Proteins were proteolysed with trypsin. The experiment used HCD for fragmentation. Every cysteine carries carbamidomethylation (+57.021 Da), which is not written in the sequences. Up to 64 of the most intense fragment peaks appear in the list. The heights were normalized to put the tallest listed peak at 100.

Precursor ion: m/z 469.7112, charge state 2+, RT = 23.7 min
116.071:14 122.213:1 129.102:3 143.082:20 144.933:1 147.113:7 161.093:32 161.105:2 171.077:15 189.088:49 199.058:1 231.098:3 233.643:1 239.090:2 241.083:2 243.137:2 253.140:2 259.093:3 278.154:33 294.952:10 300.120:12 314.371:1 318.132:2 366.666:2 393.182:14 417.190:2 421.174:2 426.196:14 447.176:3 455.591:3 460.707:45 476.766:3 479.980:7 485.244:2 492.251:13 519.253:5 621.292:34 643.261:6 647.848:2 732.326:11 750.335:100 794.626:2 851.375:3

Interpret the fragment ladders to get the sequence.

Neutral precursor mass: 937.408 Da, from m/z 469.7112 at charge 2+.

y-ion series, C-terminus onward, starting at 19.018 (water plus a proton):
y1 147.113: +128.095 = K
y2 278.154: +131.041 = M
y3 393.182: +115.028 = D
y4 492.251: +99.069 = V
y5 621.292: +129.041 = E
y6 750.335: +129.043 = E
Subtracting the last y ion from MH+: 188.08 = perhaps G + M, or S + T (order unknown)

b series, N-terminal end first, starting from the mass of a proton (1.007):
b2 189.088: +188.081 = perhaps G + M, or S + T (order unknown)
b3 318.132: +129.044 = E
b4 447.176: +129.044 = E

That gives [188.081]EEVDMK; these steps do not settle the rest.

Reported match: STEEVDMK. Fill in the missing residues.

188.081 = ST (calculated 188.080)
Whole peptide: calculated 937.406 Da, measured 937.408.

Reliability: almost certain, 99%
Ions assigned: 129.102 = y1-H2O, 147.113 = y1, 161.093 = a2, 171.077 = b2-H2O, 189.088 = b2, 231.098 = int(TE), 241.083 = int(EE-H2O), 259.093 = int(EE), 278.154 = y2, 300.120 = b3-H2O, 318.132 = b3, 366.666 = y6-H2O++, 393.182 = y3, 417.190 = y7-H2O++, 426.196 = y7++, 447.176 = b4, 460.707 = p-H2O++, 492.251 = y4, 621.292 = y5, 643.261 = b6-H2O, 732.326 = y6-H2O, 750.335 = y6